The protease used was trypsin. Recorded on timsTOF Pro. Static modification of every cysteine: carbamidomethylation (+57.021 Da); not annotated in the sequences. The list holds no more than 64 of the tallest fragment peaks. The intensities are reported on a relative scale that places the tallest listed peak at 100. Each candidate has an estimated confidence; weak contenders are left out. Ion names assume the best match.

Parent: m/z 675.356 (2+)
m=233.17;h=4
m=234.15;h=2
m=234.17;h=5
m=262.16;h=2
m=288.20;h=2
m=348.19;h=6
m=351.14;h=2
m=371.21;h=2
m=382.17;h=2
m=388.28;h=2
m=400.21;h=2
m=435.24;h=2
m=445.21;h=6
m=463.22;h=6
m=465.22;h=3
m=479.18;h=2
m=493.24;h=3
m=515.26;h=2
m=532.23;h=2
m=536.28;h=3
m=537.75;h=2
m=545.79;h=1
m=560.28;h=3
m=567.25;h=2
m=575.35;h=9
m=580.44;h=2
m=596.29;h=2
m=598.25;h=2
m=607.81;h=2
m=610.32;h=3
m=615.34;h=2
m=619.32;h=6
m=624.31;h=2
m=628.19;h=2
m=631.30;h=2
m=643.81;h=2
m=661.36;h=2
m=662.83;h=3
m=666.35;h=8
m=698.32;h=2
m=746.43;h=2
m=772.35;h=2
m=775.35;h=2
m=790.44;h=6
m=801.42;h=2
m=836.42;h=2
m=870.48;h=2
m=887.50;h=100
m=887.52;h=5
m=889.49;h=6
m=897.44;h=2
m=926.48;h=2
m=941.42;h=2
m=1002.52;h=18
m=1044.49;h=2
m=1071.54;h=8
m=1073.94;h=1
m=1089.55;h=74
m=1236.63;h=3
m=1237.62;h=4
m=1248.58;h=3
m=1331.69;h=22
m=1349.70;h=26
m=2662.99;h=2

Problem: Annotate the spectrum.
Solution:
* 288.20 = y2
* 575.35 = y5
* 790.44 = y7
* 887.50 = y8
* 1002.52 = y9
* 1089.55 = y10
* 1236.63 = y11
* 348.19 = b3
* 463.22 = b4
* 560.28 = b5
* 775.35 = b7
* 870.48 = y8-NH3
* 435.24 = y8-H2O 2+
* 1071.54 = y10-H2O
* 536.28 = y10-H2O 2+
* 445.21 = b4-H2O
* 1044.49 = b10-H2O
* 233.17 = a2
* 666.35 = precursor-H2O 2+
* 1349.70 = precursor

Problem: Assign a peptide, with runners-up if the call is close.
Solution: LFSDPNTSTVLR
Posterior probability: 0.99
Competing matches: nothing close

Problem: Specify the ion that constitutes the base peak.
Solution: Ion y8 is the peak at m/z 887.50: the last 8 residues (PNTSTVLR), charge 1+.

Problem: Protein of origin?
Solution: Starch-binding associating with outer membrane (SAMN05444388_12127, A0A1M5VYZ5), residues 331 to 342; it is shared, with other genes numbering 1.